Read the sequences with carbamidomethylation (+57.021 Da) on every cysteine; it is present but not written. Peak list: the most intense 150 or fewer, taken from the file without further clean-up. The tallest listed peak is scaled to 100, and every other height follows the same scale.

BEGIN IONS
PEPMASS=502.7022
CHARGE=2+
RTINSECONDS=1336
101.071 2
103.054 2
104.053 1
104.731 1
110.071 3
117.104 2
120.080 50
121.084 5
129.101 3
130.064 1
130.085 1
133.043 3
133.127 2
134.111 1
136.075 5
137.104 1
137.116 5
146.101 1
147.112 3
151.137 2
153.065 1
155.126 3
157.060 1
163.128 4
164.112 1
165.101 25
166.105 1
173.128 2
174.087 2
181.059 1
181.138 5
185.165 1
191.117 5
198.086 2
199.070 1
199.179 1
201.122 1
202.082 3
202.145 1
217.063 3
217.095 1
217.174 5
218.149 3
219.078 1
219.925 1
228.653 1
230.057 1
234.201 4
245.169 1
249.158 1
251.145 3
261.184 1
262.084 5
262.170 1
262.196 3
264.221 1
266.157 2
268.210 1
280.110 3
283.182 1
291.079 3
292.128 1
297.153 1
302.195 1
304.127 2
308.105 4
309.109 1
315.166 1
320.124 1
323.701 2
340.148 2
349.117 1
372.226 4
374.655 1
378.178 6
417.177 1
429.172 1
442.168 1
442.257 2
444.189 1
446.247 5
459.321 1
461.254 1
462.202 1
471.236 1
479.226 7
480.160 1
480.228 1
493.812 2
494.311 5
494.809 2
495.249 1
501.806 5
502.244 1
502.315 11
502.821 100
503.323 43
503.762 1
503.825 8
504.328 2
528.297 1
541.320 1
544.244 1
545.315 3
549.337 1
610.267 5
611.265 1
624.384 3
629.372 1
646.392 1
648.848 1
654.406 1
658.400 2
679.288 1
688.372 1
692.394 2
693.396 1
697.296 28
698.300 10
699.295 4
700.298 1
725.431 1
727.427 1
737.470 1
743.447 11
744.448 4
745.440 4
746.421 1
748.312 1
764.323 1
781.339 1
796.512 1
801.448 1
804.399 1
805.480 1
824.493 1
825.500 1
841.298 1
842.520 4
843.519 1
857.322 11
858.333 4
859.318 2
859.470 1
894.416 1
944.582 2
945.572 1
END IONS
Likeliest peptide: FCSMTCAK
How sure: very strong
Modified residues: only the fixed ones; Molecular formula: C40H65N11O13S3; Monoisotopic mass: 1003.3925 Da; Error: -2.7 ppm; Intensity explained: 28%; Backbone bonds with an ion: 7 of 7; Species: Homo sapiens; Precursor neutral mass: 1003.390 Da
Assigned peaks:
120.08 → imm F
697.30 → y6
857.32 → y7
698.30 → y6 isotope
479.23 → y4
378.18 → y3
610.27 → y5
121.08 → imm F isotope
308.11 → b2
858.33 → y7 isotope
129.10 → y1-H2O
133.04 → imm C(cam)
280.11 → a2
218.15 → y2
147.11 → y1
340.15 → y6-H2O 2+
130.09 → y1-NH3
320.12 → int(SMT)
611.27 → y5 isotope
429.17 → y7 2+
201.12 → y2-NH3
679.29 → y6-H2O
480.23 → y4 isotope
104.05 → imm M
462.20 → y4-NH3
309.11 → b2 isotope

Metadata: Organism(s): Homo sapiens. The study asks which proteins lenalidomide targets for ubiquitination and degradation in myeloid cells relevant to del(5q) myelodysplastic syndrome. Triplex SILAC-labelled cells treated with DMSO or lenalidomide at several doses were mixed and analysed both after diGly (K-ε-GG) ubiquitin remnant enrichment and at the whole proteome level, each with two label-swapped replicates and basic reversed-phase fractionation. Conditions of this sample: extract: whole proteome; method: triplex SILAC (light/medium/heavy), basic reversed-phase fractionation, Q Exactive; silac mix: light lenalidomide 1 uM, medium lenalidomide 10 uM, heavy DMSO; fraction: 21. Digest: trypsin. Fragmented using HCD.